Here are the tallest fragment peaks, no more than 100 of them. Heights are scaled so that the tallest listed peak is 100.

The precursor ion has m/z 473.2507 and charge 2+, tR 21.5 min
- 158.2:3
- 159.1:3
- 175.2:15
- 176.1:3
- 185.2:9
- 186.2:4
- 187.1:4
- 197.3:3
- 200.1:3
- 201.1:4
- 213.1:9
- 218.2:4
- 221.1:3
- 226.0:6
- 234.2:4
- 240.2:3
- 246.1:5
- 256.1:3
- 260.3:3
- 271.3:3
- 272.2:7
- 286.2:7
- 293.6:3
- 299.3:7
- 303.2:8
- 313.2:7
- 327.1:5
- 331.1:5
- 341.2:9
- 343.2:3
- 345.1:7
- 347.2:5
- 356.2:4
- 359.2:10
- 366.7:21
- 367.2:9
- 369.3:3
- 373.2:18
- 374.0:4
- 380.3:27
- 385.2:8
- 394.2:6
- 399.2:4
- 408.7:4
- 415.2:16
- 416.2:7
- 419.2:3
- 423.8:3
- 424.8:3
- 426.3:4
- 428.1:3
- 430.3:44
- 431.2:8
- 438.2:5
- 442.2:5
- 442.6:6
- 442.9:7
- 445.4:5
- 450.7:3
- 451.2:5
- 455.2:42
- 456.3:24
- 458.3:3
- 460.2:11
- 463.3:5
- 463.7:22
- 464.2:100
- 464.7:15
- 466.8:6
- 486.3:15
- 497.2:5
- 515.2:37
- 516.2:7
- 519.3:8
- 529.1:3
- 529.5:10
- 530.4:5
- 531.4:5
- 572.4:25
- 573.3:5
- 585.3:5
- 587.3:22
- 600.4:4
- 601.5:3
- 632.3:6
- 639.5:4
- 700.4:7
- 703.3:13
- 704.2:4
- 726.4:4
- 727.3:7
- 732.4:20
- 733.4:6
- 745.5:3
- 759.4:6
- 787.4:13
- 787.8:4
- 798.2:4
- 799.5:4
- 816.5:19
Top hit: SASLTAPNGK
Certainty: 0.99
Next best: n/a
Calculated monoisotopic mass: 944.4927 Da | Mass error: -6.2 ppm | Backbone bonds with an ion: 6 of 9 | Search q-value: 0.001 | Neutral mass: 944.487 Da
Identified fragments: y4+ (415.2); y5+ (486.3); y6+ (587.3); y7+ (700.4); y8+ (787.4); b3+ (246.1); b4+ (359.2); b5+ (460.2); b9+ (799.5); b4-H2O+ (341.2); a3+ (218.2); p-H2O++ (464.2)

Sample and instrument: The sample was obtained from Prymnesium parvum. Protease for the digest: trypsin. Instrument used: Orbitrap Fusion. Fragmentation used: CID. Fragment m/z values are accurate only to about 0.5.